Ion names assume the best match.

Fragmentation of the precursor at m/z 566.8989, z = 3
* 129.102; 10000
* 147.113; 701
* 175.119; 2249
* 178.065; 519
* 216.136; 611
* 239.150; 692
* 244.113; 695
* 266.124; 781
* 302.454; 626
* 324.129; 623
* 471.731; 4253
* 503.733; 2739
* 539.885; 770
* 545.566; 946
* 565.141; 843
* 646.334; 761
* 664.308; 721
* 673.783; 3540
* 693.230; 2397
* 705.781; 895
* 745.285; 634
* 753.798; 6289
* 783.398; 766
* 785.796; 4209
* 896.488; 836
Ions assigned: 175.12 (y1) | 471.73 (y8-CH4SO²⁺) | 503.73 (y8²⁺) | 545.57 (p-CH4SO³⁺) | 565.14 (internal-C[Carbamidomethyl]C[Carbamidomethyl]ED) | 673.78 (y11-CH4SO²⁺) | 693.23 (b5) | 705.78 (y11²⁺) | 753.80 (y12-CH4SO²⁺) | 785.80 (y12²⁺)
Rank 1: KC[Carbamidomethyl]C[Carbamidomethyl]EDGM[Oxidation]RENPMR
Est. probability: 0.20
Runners-up: KC[Carbamidomethyl]C[Carbamidomethyl]EDGMRENPM[Oxidation]R (0.20)
Too few site-determining ions to place the modification firmly.
Measured neutral mass: 1697.675 Da

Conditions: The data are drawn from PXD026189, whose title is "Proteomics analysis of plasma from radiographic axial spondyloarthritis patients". Species: Homo sapiens. Plasma depleted of six abundant proteins (Hu6 affinity cartridge), short SDS-PAGE migration, single band excised, trypsin digestion, label-free LC-MS/MS on Q Exactive HF. Sample conditions: material: depleted plasma; treatment: adalimumab; clinical group: axial spondyloarthritis, non-responder. The enzyme used for digestion was trypsin. The peptides were measured on Q Exactive HF.